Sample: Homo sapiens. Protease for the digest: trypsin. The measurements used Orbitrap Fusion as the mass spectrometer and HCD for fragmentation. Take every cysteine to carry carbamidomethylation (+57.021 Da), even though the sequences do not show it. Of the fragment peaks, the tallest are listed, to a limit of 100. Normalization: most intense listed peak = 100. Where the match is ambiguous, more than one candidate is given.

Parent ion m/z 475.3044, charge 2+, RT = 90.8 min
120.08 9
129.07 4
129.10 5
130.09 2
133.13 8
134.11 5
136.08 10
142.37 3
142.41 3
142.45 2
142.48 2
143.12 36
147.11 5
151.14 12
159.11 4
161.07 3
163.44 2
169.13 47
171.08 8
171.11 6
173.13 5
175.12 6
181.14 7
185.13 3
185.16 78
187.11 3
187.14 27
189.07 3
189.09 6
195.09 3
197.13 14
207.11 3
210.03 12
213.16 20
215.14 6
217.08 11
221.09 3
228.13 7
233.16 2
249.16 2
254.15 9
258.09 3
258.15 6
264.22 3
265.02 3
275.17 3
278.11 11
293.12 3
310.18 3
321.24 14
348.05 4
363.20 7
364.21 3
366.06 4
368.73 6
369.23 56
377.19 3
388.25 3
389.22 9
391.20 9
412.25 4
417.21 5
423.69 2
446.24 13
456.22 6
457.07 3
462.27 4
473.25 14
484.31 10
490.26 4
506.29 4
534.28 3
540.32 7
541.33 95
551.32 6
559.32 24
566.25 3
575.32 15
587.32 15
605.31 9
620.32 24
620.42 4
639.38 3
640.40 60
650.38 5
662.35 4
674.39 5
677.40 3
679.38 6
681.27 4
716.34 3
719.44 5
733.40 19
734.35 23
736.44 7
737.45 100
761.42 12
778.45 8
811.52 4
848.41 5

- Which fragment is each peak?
  151.14 (y1 +K[+4.0251]); 264.22 (y2 +I); 321.24 (y3 +G); 484.31 (y4 +Y); 541.33 (y5 +G); 640.40 (y6 +V); 737.45 (y7 +P); 369.23 (y7^2); 213.16 (b2 +LV); 133.13 (y1-H2O); 134.11 (y1-NH3); 185.16 (a2); 143.12 (internal GI-CO); 169.13 (internal VP-CO); 171.11 (internal GI); 197.13 (internal VP); 221.09 (internal GY); 254.15 (internal PVG); 278.11 (internal GYG); 377.19 (internal VGYG); 391.20 (internal GYGI); 417.21 (internal PVGY); 587.32 (internal PVGYGI); 136.08 (Imm-Y)

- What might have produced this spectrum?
  LVPVGYGIK[+4.0251]
Estimated probability: 0.99
Runners-up: -

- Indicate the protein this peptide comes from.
  Elongation factor 1-beta (EEF1B2, P24534), residues 177 to 185.

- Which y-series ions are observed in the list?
  y1, y2, y3, y4, y5, y6 and y7.

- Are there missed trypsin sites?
  It has none.